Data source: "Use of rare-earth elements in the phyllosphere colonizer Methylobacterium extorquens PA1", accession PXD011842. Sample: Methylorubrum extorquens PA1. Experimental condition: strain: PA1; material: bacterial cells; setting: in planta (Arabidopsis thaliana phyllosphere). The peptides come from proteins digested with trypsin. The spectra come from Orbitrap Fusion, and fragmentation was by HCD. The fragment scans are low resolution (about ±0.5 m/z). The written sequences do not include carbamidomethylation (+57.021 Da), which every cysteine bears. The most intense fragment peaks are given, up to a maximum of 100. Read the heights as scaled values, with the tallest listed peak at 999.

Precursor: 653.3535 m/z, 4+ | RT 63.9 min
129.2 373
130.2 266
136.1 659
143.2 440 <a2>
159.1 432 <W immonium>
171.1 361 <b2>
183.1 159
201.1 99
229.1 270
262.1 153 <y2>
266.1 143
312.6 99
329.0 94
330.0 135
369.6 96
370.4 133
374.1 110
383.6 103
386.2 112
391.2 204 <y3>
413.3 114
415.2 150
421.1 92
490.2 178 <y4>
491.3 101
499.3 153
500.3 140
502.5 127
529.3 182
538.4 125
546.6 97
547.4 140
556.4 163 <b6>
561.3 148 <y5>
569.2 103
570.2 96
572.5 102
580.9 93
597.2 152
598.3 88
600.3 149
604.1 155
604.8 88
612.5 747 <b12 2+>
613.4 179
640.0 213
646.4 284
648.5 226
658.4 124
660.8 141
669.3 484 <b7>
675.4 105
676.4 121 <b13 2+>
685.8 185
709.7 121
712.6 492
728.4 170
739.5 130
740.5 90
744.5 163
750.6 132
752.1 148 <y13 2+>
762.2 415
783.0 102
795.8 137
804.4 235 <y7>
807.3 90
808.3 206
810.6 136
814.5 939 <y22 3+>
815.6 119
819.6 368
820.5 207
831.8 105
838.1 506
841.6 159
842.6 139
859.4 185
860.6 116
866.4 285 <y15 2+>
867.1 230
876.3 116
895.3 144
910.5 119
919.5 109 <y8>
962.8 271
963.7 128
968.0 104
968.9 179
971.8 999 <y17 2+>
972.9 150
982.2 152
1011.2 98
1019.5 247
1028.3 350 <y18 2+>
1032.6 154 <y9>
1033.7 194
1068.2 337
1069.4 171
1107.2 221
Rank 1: VAAGEKLPLTQDQVKLDGWAVESR, 0.99
Calculated monoisotopic mass: 2609.3813 Da | Precursor error: +1.4 ppm | Intensity explained: 32% | Bonds covered: 14 of 23 | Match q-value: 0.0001 | Observed mass: 2609.385 Da | Order not fixed by the main ion series: V1-A2, A3-K6, P8-L9, T10-Q11, V14-K15, G18-W19, S23-R24